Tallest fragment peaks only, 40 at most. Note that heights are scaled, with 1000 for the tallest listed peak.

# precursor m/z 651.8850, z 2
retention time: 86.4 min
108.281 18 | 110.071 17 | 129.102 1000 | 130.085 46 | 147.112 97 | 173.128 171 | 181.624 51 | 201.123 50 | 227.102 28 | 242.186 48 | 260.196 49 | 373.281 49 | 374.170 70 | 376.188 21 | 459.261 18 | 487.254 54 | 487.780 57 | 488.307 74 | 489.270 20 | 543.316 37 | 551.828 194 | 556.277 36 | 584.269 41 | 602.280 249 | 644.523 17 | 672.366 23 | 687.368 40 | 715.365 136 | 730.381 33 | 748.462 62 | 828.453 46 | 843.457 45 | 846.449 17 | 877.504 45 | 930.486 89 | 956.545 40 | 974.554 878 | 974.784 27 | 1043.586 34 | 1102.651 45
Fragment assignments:
- y1 +K, 147.112
- y2 +I, 260.196
- y3 +I, 373.281
- y4 +D, 488.307
- y6 +FI, 748.462
- y7 +E, 877.504
- y8 +P, 974.554
- y8^2, 487.780
- y9 +K, 1102.651
- y9^2, 551.828
- b2 +SL, 201.123
- b8, 930.486
- b9 +I, 1043.586
- y1-H2O, 129.102
- y1-NH3, 130.085
- y2-H2O, 242.186
- y8-H2O, 956.545
- y9-NH3^2, 543.316
- a2, 173.128
- int. PE, 227.102
- int. PEF, 374.170
- int. FID, 376.188
- int. PEFI, 487.254
- int. FIDI, 489.270
- int. PEFID, 602.280
- int. PEFIDI, 715.365
Top hit: SLKPEFIDIIK
Estimated confidence: almost certain, 99%
Alternative assignments: none
Elemental formula: C62H103N13O17
Mass error: -3.1 ppm
Explained intensity: 89%
Bond coverage: 8 of 10
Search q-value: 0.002
Protein match: Triosephosphate isomerase, cytosolic (CTIMC, P48491)
Neutral mass: 1301.755 Da
Peptide ends: one end was not made by the enzyme
Residues whose order the peaks leave open: S1-L2, F6-I7

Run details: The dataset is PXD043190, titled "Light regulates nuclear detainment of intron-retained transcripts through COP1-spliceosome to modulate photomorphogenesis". Organism(s): Arabidopsis thaliana. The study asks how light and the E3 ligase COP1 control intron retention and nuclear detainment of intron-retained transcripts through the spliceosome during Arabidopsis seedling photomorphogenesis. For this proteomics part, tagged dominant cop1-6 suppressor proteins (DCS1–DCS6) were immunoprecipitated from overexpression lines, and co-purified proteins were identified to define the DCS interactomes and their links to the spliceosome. The sample: genotype: DCS1 overexpression (YFP tag); treatment: immunoprecipitation bait DCS1 (YFP tag). Proteins were subjected to digestion with trypsin. The instrument was Orbitrap Fusion, and the fragmentation method was HCD.